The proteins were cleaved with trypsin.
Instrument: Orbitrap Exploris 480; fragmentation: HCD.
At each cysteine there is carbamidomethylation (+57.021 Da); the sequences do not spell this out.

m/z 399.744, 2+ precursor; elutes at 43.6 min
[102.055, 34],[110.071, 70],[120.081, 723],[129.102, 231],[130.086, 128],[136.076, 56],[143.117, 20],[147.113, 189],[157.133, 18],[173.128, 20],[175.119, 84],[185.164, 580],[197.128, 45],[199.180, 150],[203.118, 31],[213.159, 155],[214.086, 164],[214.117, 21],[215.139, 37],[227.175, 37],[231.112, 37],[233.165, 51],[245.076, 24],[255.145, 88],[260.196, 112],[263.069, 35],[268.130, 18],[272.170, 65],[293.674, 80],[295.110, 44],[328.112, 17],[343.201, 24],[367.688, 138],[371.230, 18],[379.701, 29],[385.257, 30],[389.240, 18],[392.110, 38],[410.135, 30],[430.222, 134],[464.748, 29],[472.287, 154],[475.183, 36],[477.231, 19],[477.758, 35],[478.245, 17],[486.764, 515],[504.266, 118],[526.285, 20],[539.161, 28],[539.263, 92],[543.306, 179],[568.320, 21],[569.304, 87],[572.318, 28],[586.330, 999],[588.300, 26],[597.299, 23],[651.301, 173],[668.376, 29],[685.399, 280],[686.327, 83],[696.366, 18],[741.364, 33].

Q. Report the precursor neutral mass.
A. The expression (m/z − 1.00728) × 2 evaluates to 797.473 Da.

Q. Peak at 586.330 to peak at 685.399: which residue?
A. Observed 99.069, residue mass 99.068, matched to valine (V).

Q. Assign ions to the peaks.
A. 175.119 [y1], 185.164 [a2], 213.159 [b2], 255.145 [y2-NH3], 272.170 [y2], 343.201 [y6^2], 385.257 [y3], 472.287 [y4], 568.320 [y5-H2O], 569.304 [y5-NH3], 586.330 [y5], 668.376 [y6-NH3], 685.399 [y6]

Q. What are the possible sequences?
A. IVNSLPR, 99%